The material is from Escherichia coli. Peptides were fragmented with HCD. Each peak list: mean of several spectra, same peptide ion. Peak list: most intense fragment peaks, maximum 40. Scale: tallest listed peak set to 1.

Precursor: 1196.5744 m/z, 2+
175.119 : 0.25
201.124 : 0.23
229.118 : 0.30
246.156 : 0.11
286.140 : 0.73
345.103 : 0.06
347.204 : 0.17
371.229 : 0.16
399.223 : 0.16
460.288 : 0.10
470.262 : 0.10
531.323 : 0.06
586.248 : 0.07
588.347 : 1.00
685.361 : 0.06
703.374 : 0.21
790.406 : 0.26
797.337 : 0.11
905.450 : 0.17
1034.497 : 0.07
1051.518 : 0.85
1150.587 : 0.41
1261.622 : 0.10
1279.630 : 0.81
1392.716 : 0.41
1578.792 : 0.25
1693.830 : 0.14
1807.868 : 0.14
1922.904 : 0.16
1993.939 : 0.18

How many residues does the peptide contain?
22 residues.

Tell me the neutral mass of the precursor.
2391.134 Da, the result of (m/z minus 1.00728) times 2.

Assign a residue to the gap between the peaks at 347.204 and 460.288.
A gap of 113.084 fits leucine or isoleucine (L/I), residue mass 113.084.

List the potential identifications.
DLGIADNDWIEVFNSN(+0.98)GALTAR (0.99)

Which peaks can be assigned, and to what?
175.119: y1
201.124: a2
229.118: b2
246.156: y2
286.140: b3
345.103: internal-DND
347.204: y3
371.229: a4
399.223: b4
460.288: y4
470.262: b5
531.323: y5
588.347: y6
685.361: y7-H2O
703.374: y7
790.406: y8
797.337: b8-NH3
1034.497: y10-NH3
1051.518: y10
1150.587: y11
1261.622: y12-H2O
1279.630: y12
1392.716: y13
1578.792: y14
1693.830: y15
1807.868: y16
1922.904: y17
1993.939: y18

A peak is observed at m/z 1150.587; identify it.
At m/z 1150.587: y11, corresponding to the last 11 residues (VFNSNGALTAR), charge 1+.

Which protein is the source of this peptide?
Respiratory nitrate reductase 1 alpha chain (narG, P09152), residues 1127 to 1148.

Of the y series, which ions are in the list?
y1, y2, y3, y4, y5, y6, y7, y8, y10, y11, y12, y13, y14, y15, y16, y17 and y18.